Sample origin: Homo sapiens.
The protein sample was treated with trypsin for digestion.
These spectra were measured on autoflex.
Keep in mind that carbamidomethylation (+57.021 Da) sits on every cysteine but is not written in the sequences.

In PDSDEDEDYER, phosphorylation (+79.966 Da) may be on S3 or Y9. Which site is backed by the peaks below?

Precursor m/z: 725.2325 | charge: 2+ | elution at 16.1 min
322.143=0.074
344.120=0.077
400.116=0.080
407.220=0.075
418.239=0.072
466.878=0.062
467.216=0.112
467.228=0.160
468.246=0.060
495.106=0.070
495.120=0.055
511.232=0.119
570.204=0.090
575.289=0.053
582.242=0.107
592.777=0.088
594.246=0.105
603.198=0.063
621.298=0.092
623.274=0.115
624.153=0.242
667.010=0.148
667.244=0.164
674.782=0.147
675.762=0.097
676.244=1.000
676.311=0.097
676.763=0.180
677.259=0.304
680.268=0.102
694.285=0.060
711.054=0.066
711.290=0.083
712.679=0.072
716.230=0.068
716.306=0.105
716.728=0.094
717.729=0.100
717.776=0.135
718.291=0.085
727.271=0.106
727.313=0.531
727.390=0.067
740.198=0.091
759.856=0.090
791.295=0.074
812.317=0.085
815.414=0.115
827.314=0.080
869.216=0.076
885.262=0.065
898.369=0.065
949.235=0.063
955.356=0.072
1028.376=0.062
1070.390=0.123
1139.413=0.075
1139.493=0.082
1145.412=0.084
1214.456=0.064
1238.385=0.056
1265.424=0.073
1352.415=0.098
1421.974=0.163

The modification resides on S3; written in full, PDS(ph)DEDEDYER. For y3 at 467.228, b5 at 624.153 and y8 at 1070.390, S3 gives a match and placement on Y9 gives none.

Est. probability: 99%
Peak identities: 467.23 [y3]; 495.11 [b4]; 570.20 [y9-H3PO4^2+]; 582.24 [y4]; 624.15 [b5]; 676.24 [p-H3PO4^2+]; 711.29 [y5]; 716.23 [p-H2O^2+]; 716.73 [p-NH3^2+]; 885.26 [b8-H3PO4]; 955.36 [y7]; 1070.39 [y8]; 1139.41 [y9-H3PO4]; 1352.42 [y10]